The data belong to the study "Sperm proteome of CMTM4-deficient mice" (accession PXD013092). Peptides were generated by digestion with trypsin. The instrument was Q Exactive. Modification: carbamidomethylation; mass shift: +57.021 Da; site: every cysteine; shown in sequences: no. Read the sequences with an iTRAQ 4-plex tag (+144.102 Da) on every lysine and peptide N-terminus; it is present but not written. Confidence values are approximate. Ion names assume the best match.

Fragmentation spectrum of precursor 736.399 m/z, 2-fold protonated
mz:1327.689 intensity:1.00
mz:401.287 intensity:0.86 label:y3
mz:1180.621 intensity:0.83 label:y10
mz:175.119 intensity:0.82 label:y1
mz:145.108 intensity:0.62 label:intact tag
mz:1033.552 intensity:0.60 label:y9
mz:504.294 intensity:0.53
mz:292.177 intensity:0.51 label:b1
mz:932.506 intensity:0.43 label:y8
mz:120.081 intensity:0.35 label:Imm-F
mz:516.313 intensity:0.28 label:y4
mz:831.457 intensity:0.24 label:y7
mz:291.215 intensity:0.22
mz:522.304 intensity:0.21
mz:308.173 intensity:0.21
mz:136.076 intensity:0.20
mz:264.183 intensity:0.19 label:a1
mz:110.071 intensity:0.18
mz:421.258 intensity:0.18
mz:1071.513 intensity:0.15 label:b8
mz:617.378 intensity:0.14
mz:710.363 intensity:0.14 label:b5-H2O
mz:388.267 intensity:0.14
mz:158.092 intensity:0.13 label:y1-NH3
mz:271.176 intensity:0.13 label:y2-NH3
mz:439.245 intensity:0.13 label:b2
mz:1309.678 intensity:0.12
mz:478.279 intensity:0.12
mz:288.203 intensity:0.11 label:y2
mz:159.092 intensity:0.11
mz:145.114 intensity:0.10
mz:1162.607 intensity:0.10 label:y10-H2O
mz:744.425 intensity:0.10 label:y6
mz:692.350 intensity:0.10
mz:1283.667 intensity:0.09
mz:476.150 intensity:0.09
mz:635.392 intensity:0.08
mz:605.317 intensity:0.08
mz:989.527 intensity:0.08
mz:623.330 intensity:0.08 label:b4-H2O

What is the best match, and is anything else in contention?
FFTTSVEDLLR
Chance of being right: 99%

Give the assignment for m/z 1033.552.
Identity of m/z 1033.552: y9 - the last 9 residues (TTSVEDLLR), charge 1+.

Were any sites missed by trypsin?
None.

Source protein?
Nesprin-2 (Syne2, Q6ZWQ0), residues 5691 to 5701.

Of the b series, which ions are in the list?
b1, b2 and b8.